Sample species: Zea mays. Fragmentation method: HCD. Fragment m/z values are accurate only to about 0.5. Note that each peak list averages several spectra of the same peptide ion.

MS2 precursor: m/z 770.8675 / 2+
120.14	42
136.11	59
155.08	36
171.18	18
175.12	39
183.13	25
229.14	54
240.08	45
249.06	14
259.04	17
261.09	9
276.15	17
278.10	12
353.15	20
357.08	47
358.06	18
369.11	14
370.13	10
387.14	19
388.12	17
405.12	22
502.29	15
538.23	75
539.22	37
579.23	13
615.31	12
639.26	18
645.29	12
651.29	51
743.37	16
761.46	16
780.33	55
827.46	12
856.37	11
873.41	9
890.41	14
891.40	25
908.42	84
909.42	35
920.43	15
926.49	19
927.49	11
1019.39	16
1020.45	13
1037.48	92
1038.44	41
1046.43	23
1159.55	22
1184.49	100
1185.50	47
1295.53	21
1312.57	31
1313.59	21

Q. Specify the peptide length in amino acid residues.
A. It contains 12 residues.

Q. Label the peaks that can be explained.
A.
- y1, 175.12
- y4, 538.23
- y5, 651.29
- y6, 780.33
- y7, 908.42
- y8, 1037.48
- y9, 1184.49
- y10, 1312.57
- b2, 229.14
- b3, 357.08
- b6, 761.46
- y7-NH3, 891.40
- y8-H2O, 1019.39
- y10-NH3, 1295.53
- b5-H2O, 615.31
- b6-H2O, 743.37
- b7-NH3, 873.41
- b7 or y7-H2O, 890.41
- imm(F), 120.14
- y7 isotope, 909.42
- y8 isotope, 1038.44
- y9 isotope, 1185.50
- y10 isotope, 1313.59

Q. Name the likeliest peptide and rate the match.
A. VEQFEQEISEFR
Est. probability: 99%

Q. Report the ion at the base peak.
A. It is y9 at m/z 1184.49: the last 9 residues (FEQEISEFR), charge 1+.